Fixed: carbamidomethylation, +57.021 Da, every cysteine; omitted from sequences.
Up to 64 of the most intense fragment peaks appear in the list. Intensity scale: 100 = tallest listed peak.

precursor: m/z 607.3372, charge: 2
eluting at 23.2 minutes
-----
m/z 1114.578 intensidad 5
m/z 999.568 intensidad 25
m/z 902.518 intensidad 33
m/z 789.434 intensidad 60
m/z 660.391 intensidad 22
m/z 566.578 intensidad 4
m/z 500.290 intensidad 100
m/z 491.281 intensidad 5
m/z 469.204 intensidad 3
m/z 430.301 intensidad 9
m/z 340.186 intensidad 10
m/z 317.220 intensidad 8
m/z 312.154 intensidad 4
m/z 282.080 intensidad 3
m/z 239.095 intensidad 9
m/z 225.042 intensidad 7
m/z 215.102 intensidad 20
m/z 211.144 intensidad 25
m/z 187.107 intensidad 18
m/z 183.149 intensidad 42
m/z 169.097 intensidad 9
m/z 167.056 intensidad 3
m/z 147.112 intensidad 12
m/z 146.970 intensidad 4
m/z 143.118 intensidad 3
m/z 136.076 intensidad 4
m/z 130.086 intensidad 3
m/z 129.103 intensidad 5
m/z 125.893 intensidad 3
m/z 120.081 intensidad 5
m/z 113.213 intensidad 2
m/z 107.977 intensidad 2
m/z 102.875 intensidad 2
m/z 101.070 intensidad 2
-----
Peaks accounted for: y(1) +K = 147.112, y(3) +GI = 317.220, y(4) +L = 430.301, y(6) +TE = 660.391, y(7) +E = 789.434, y(8) +L = 902.518, y(9) +P = 999.568, y(9)++ = 500.290, b(2) +VD = 215.102, b(3) +P = 312.154, y(1)-H2O = 129.103, y(1)-NH3 = 130.086, y(9)-H2O++ = 491.281, a(2) = 187.107, internal PL-CO = 183.149, internal PL = 211.144, internal PLE = 340.186
Leading candidate: VDPLETELGIK
Est. probability: 0.99
Not ruled out: none close
Mass error: -0.3 ppm; Cleavages seen: 7 of 10; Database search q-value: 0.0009; Species: Xenopus laevis; Neutral mass: 1212.660 Da; Residues whose order the peaks leave open: V1-D2, T6-E7, G9-I10

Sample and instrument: The sample derives from Xenopus laevis. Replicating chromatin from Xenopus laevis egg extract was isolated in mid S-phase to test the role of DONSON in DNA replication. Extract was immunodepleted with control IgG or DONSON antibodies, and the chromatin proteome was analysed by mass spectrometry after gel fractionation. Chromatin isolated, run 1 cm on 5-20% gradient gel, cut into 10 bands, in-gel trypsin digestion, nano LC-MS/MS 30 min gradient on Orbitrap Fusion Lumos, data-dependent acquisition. Proteolysis: trypsin. Instrument: Orbitrap Fusion Lumos.